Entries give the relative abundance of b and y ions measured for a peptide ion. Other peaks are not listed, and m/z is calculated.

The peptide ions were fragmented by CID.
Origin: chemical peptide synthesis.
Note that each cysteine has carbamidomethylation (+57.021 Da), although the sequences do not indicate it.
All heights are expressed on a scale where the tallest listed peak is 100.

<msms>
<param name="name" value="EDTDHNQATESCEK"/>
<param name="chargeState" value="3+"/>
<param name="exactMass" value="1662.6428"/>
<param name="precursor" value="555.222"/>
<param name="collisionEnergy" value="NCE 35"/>
<mz_values>356.63 377.16 412.68 420.66 456.18 476.71 506.70 523.22 533.73 652.26 659.77 710.29 753.31 767.81 824.35</mz_values>
<intensity_values>6 25 12 12 25 56 19 44 12 44 6 25 100 6 25</intensity_values>
<ion>"b6^2+" "y6^2+" "y7^2+" "b7^2+" "b8^2+" "y8^2+" "b9^2+" "y4" "y9^2+" "y5" "y11^2+" "y12^2+" "y6" "y13^2+" "y7"</ion>
</msms>

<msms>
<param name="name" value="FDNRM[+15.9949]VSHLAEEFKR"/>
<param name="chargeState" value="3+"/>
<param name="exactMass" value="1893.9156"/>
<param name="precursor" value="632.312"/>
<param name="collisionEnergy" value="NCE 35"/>
<mz_values>303.21 390.21 446.75 450.28 502.22 515.28 533.25 558.79 579.32 594.28 608.33 658.81 708.37 723.33 779.40 796.86 860.91 866.38 874.43 892.49 1003.44 1029.55</mz_values>
<intensity_values>5 2 15 12 25 12 2 50 18 28 2 7 32 15 100 10 12 10 2 37 7 5</intensity_values>
<ion>"y2" "y6^2+" "y7^2+" "y3" "b8^2+" "y8^2+" "b4" "y9^2+" "y4" "b10^2+" "y10^2+" "b11^2+" "y5" "b12^2+" "y6" "b13^2+" "b14^2+" "b7" "y14^2+" "y7" "b8" "y8"</ion>
</msms>

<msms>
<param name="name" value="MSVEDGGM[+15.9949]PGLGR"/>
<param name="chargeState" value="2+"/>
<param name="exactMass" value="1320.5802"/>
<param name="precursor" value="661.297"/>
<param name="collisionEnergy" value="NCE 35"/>
<mz_values>232.14 318.15 345.22 402.25 447.19 499.30 502.73 552.26 562.22 595.78 619.24 646.33 676.26 703.36 760.38 823.30 875.40 977.37 1004.45 1090.45 1103.52 1147.48 1190.55</mz_values>
<intensity_values>10 3 2 3 8 100 2 20 12 5 5 8 3 9 28 36 33 2 24 14 4 3 2</intensity_values>
<ion>"y2" "b3" "y3" "y4" "b4" "y5" "y10^2+" "y11^2+" "b5" "y12^2+" "b6" "y6" "b7" "y7" "y8" "b8" "y9" "b10" "y10" "b11" "y11" "b12" "y12"</ion>
</msms>

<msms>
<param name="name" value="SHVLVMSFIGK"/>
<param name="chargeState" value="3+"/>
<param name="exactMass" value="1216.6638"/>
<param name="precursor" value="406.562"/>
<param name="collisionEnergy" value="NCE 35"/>
<mz_values>204.13 225.10 232.65 268.66 276.16 317.22 324.17 334.18 341.68 377.70 391.22 437.25 451.23 464.29 507.78 536.32 551.32 667.36 682.36 754.39</mz_values>
<intensity_values>8 4 6 15 31 27 6 69 71 42 8 46 15 27 19 83 100 17 31 4</intensity_values>
<ion>"y2" "b2" "y4^2+" "b5^2+" "y5^2+" "y3" "b3" "b6^2+" "y6^2+" "b7^2+" "y7^2+" "b4" "b8^2+" "y4" "b9^2+" "b5" "y5" "b6" "y6" "b7"</ion>
</msms>

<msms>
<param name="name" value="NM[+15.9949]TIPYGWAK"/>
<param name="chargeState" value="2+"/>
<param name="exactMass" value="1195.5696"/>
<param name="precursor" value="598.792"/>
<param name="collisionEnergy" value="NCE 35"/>
<mz_values>218.15 262.09 312.66 361.19 363.13 404.23 461.25 468.25 476.22 541.77 573.27 721.37 736.33 793.35 834.45 935.50 979.43 1050.47</mz_values>
<intensity_values>3 19 1 1 8 2 2 2 15 4 2 100 1 1 14 40 4 2</intensity_values>
<ion>"y2" "b2" "y5^2+" "y6^2+" "b3" "y3" "y4" "y8^2+" "b4" "y9^2+" "b5" "y6" "b6" "b7" "y7" "y8" "b8" "b9"</ion>
</msms>

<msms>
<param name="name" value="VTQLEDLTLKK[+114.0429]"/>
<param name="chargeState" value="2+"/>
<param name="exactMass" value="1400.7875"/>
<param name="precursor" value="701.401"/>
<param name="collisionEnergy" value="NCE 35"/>
<mz_values>261.16 329.18 358.74 389.25 416.25 442.27 480.77 502.33 537.31 571.31 601.34 603.38 651.87 686.34 716.47 799.42 831.49 900.47 960.54 1013.55 1073.62 1141.65 1201.68</mz_values>
<intensity_values>46 13 3 58 1 22 1 47 5 22 53 100 44 21 44 29 93 12 90 34 64 8 10</intensity_values>
<ion>"y1" "b3" "y5^2+" "y2" "y6^2+" "b4" "y7^2+" "y3" "y8^2+" "b5" "y9^2+" "y4" "y10^2+" "b6" "y5" "b7" "y6" "b8" "y7" "b9" "y8" "b10" "y9"</ion>
</msms>